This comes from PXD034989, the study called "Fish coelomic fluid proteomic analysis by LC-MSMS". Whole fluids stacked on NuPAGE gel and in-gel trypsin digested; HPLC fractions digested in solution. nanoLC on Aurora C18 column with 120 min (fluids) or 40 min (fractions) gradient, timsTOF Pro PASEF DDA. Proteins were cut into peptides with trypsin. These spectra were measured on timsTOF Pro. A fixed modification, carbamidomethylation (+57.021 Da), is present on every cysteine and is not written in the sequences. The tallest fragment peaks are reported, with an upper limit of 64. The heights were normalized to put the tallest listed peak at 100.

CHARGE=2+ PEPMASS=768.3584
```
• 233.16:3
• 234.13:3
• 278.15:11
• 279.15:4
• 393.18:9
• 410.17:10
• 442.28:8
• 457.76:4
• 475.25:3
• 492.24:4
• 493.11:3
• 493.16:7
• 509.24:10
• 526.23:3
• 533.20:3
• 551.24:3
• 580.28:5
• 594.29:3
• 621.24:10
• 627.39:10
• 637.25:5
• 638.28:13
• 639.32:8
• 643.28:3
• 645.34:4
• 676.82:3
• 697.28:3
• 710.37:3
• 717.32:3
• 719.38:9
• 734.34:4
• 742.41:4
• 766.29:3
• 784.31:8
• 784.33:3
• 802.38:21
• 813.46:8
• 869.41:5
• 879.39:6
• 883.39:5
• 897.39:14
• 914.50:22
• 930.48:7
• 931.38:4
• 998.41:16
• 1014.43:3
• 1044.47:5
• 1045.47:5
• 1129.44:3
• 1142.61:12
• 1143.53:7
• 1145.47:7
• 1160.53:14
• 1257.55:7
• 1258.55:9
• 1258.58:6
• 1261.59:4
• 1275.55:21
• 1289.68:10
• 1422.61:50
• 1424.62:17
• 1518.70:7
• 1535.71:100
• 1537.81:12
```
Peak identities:
278.15,y2 +MK
393.18,y3 +D
492.24,y4 +V
639.32,y5 +F
802.38,y6 +Y
930.48,y7 +K
1160.53,y9 +DD
1275.55,y10 +D
638.28,y10++
1422.61,y11 +F
734.34,b6
897.39,b7 +Y
1044.47,b8 +F
1143.53,b9 +V
1258.55,b10 +D
1257.55,y10-H2O
879.39,b7-H2O
233.16,a2
1535.71,prec
1045.47,b8 isotope
Candidate: LFDDDKYFVDMK [99%]
Mods: none
Chemical formula: C71H102N14O22S
Theoretical neutral mass: 1534.7014 Da
Precursor mass error: +0.6 ppm
Explained intensity: 53%
Bonds covered: 9 of 11
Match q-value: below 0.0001
Observed mass: 1534.702 Da
Order taken from the database: M11-K12